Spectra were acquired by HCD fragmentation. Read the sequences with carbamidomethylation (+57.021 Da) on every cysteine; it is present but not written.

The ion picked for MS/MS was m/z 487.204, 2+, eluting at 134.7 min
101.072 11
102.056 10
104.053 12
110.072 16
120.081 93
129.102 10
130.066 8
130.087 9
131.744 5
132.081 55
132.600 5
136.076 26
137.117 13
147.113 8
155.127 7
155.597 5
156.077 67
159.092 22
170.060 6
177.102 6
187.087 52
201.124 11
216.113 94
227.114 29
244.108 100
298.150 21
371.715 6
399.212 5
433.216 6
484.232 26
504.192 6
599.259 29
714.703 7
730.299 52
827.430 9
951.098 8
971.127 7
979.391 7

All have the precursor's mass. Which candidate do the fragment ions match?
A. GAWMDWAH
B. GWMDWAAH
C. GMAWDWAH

B: GWMDWAAH. The counts of b and y ions that match are 2 for A, 7 for B and 2 for C.

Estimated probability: 99%
Fragment matches:
  104.053 M immonium
  110.072 H immonium
  156.077 y1
  159.092 W immonium
  216.113 a2
  227.114 y2
  244.108 b2
  298.150 y3
  484.232 y4
  504.192 internal MDWA
  599.259 y5
  730.299 y6